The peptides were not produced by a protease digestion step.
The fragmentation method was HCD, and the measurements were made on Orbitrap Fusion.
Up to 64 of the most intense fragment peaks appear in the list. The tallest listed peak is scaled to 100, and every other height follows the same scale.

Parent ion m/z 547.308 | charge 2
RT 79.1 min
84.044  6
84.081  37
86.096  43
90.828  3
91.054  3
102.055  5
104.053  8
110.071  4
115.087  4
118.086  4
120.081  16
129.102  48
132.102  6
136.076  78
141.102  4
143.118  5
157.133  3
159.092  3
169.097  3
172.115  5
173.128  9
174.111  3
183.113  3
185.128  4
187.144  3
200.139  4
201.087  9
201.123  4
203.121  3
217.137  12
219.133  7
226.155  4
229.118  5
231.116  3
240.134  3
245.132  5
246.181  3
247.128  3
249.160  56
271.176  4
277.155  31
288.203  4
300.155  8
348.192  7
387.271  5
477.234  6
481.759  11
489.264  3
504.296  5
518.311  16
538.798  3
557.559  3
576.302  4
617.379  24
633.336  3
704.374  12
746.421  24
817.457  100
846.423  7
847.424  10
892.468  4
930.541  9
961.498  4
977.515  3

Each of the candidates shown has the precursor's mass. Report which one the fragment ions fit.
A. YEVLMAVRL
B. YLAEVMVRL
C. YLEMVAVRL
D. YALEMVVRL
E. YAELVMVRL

It's B: YLAEVMVRL.

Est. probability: 99%
Peak assignments:
* 84.044 = immonium E-H2O
* 86.096 = immonium L/I
* 102.055 = immonium E
* 104.053 = immonium M
* 132.102 = y1
* 136.076 = immonium Y
* 157.133 = int LA-CO
* 185.128 = int LA
* 201.087 = int AE
* 201.123 = int EV-CO
* 203.121 = int VM-CO
* 229.118 = int EV
* 231.116 = int VM
* 249.160 = a2
* 271.176 = y2-NH3
* 277.155 = b2
* 288.203 = y2
* 300.155 = int AEV
* 348.192 = b3
* 387.271 = y3
* 477.234 = b4
* 481.759 = b8++
* 518.311 = y4
* 538.798 = p-NH3++
* 576.302 = b5
* 617.379 = y5
* 746.421 = y6
* 817.457 = y7
* 930.541 = y8